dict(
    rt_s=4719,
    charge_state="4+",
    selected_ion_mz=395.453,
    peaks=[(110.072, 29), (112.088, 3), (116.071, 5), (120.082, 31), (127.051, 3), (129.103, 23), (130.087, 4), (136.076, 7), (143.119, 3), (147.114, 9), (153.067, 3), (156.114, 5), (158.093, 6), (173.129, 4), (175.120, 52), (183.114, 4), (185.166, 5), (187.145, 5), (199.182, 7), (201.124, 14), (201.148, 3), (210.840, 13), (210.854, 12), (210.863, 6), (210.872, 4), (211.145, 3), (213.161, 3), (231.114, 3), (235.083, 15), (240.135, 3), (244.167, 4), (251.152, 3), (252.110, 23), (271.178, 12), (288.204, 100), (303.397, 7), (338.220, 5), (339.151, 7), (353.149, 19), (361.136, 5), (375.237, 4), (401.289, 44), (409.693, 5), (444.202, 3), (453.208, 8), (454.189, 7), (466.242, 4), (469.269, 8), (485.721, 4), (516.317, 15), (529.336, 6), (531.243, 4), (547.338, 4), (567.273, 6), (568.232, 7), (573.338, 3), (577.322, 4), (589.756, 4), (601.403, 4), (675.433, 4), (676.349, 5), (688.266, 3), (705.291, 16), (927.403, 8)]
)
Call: NHGC[Carbamidomethyl]VHISTGDILR
Confidence: very high
Modified residues: carbamidomethylation on C4 | Theoretical neutral mass: 1577.7733 Da | Cleavages seen: 11 of 13 | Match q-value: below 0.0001 | Taxon: Drosophila melanogaster | Residues the ladder does not order: N1-H2, G3-C4
Assignments: H immonium (110.072) | R-NH3 immonium (112.088) | y1-NH3 (158.093) | int. IS-CO (173.129) | y1 (175.120) | int. IS-H2O (183.114) | int. IS (201.124) | y3++ (201.148) | b4++ (235.083) | int. HI (251.152) | b2 (252.110) | y2-NH3 (271.178) | y2 (288.204) | b6++ (353.149) | int. STGD (361.136) | y3 (401.289) | b7++ (409.693) | b8-H2O++ (444.202) | b8++ (453.208) | int. HGC[Carbamidomethyl]V (454.189) | y4 (516.317) | b5 (568.232) | y5 (573.338) | b11++ (589.756) | b6-NH3 (688.266) | b6 (705.291)

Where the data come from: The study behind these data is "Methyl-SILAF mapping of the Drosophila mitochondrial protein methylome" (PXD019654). The sample material stems from Drosophila melanogaster. Protease: trypsin. MS2 fragmentation method: HCD.